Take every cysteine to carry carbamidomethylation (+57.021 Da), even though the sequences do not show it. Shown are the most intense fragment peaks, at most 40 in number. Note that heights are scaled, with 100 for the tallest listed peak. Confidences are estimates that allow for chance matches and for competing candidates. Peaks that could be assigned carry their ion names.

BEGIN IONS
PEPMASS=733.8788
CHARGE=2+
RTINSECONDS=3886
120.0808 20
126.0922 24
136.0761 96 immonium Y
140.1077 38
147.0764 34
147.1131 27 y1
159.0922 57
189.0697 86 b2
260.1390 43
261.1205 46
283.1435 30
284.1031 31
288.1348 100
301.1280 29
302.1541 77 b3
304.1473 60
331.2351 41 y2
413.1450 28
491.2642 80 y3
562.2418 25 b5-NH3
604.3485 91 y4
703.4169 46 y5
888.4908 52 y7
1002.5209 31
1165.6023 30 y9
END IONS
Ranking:
1) MGLYNGQVLCK[Propionyl]K (85%)
Error: +0.6 ppm
Bond coverage: 8 of 11
Species: Mus musculus
Measured neutral mass: 1465.743 Da
Cleavage: one end was not made by the enzyme
Stretches of unproven order: M1-G2, Y4-N5, G6-Q7

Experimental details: The analysed material came from Mus musculus. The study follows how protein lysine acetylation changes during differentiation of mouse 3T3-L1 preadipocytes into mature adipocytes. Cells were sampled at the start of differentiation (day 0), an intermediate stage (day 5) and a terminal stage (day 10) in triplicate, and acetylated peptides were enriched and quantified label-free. Recorded for this sample: strain: 3T3-L1; material: differentiating adipocyte cells; extract: acetyl-lysine peptide immunoaffinity enrichment. The proteins had been digested by trypsin. Spectra from Q Exactive HF.